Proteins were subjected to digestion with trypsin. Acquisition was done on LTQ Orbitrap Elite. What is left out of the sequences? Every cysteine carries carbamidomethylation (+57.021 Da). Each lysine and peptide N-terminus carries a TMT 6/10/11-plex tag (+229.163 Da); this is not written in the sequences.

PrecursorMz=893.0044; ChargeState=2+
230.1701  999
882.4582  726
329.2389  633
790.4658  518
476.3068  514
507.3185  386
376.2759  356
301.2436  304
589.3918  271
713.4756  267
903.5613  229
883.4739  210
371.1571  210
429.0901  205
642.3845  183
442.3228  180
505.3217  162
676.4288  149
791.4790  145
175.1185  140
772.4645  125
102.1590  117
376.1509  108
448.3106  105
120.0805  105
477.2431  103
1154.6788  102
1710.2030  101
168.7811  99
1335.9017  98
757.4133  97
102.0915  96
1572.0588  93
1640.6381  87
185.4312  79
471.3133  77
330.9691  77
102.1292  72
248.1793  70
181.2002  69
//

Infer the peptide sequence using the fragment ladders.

Taking the precursor at m/z 893.0044 with its charge of 2+, we get a neutral mass of 1783.994 Da.

y series, C-terminal residue first, counted from water plus a proton (19.018):
y1 376.2759: +357.2581 = K(+229.16)
y2 507.3185: +131.0426 = M
y ion 882.4582: +375.1397 = unidentified residues
End of the y ladder to MH+: 902.54 = unidentified residues

We read the b series from the N-terminus, starting from a proton (1.007):
b1 329.2389: +328.2316 = V with the terminal +229.16
b2 476.3068: +147.0679 = F
b3 589.3918: +113.0850 = L/I
b4 676.4288: +87.0370 = S
b5 790.4658: +114.0370 = N

Given the precursor mass, the b ion at 790.4658 and the y ion at 882.4582 break bonds that are 113.08 apart: L/I

Combined: VFLSNL(375.1397 Da)MK. These steps give only the mass of each gap. Mass does not tell L from I, so L stands for either.

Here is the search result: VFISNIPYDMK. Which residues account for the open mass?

375.1397 = PYD (calculated 375.143)
The peptide's calculated mass is 1783.995 Da.

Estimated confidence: 99%
Explained peaks:
  376.2759 y1
  507.3185 y2
  882.4582 y5
  329.2389 b1
  476.3068 b2
  589.3918 b3
  676.4288 b4
  790.4658 b5
  772.4645 b5-18
  301.2436 a1
  448.3106 a2
  376.1509 int PYD
  120.0805 Imm-F
  230.1701 cleaved tag